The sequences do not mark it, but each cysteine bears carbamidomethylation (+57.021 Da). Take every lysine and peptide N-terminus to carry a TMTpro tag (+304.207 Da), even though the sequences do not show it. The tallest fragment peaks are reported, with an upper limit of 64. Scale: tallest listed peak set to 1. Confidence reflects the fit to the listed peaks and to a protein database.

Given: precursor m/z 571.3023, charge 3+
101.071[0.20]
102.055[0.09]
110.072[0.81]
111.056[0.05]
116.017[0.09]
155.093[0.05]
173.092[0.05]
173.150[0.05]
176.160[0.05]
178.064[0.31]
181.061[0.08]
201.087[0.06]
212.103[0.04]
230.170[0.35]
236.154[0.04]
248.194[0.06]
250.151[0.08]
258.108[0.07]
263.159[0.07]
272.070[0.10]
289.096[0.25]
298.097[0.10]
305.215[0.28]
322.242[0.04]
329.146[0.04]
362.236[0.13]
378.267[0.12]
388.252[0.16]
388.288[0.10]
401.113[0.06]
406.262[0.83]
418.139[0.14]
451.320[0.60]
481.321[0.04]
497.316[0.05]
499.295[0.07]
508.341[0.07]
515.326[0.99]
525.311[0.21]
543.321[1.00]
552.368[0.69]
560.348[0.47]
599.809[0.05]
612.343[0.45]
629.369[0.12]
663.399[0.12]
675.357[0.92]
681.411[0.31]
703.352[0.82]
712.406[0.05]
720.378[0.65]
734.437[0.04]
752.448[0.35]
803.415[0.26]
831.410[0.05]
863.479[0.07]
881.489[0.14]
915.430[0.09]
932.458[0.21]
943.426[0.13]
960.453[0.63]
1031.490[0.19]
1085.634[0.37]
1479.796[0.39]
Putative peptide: THCQEAETK
Confidence: high
Runners-up: none in contention
Mods: only the fixed ones | Formula: C59[13C]14H120N16[15N]4O24S | Backbone bonds with an ion: 8 of 8 | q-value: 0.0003 | Protein: E3 ubiquitin-protein ligase RNF213 (RNF213, Q63HN8) | Location: 308-316 | Neutral mass: 1710.885 Da | Order taken from the database: none
Assigned peaks: 101.071 [Imm-Q] | 102.055 [Imm-E] | 110.072 [Imm-H] | 173.092 [int(EA-CO)] | 201.087 [int(EA)] | 258.108 [int(QE)] | 263.159 [b2-H2O²⁺] | 289.096 [int(CQ)] | 298.097 [int(HC)] | 305.215 [cleaved tag] | 329.146 [int(QEA)] | 378.267 [a1] | 406.262 [b1] | 418.139 [int(CQE)] | 451.320 [y1] | 515.326 [a2] | 525.311 [b2-H2O] | 543.321 [b2] | 552.368 [y2] | 663.399 [y3-H2O] | 675.357 [a3] | 681.411 [y3] | 703.352 [b3] | 734.437 [y4-H2O] | 752.448 [y4] | 803.415 [a4] | 831.410 [b4] | 863.479 [y5-H2O] | 881.489 [y5] | 932.458 [a5] | 943.426 [b5-NH3] | 960.453 [b5] | 1031.490 [b6]

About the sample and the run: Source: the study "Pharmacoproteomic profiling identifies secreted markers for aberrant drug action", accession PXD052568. In terms of species, the sample is from Homo sapiens. Sample conditions: strain: HepaRG. Peptides were generated by digestion with trypsin.